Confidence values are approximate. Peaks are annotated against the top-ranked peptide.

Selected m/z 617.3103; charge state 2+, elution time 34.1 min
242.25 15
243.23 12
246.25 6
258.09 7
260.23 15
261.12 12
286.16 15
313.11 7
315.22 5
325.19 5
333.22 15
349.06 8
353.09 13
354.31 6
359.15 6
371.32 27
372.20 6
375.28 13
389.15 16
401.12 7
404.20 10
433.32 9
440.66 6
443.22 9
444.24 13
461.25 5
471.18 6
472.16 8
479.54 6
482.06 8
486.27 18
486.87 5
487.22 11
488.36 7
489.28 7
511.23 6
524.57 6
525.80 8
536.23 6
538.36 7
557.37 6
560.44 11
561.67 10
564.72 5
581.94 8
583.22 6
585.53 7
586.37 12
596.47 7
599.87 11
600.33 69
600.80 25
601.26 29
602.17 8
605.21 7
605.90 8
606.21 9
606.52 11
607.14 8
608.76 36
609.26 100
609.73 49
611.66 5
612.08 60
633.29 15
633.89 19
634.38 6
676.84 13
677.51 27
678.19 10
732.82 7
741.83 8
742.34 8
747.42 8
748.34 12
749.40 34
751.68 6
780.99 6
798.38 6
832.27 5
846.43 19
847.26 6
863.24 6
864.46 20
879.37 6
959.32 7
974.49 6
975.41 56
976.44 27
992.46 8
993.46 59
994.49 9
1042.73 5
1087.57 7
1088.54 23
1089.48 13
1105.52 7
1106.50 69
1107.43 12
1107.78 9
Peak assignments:
- 260.23: y2
- 389.15: y3
- 748.34: y6
- 992.46: y8
- 1105.52: y9
- 242.25: b2
- 371.32: b3
- 486.27: b4
- 846.43: y7-NH3
- 975.41: y8-NH3
- 1088.54: y9-NH3
- 608.76: precursor-H2O++
- 609.26: precursor-NH3++
- 847.26: y7-NH3 iso1
- 976.44: y8-NH3 iso1
- 1089.48: y9-NH3 iso1
Interpretation: KLEDETEELK - very strong, 99%
Mods: none; Molecular formula: C52H88N12O22; Calculated monoisotopic mass: 1232.6136 Da; Error: -6.1 ppm; Intensity explained: 27%; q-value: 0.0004; Neutral mass: 1232.606 Da

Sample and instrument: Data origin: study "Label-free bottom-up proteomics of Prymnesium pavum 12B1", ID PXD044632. The origin of the sample is Prymnesium parvum. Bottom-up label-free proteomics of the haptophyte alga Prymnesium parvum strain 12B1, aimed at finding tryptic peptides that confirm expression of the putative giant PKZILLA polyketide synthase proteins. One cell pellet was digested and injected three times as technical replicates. Sample details: strain: 12B1; material: lyophilized cell pellet; extract: tryptic peptides (urea/SDS lysate). Protease: trypsin. Which instrument and fragmentation? Orbitrap Fusion and CID. Fragment m/z values are accurate only to about 0.5.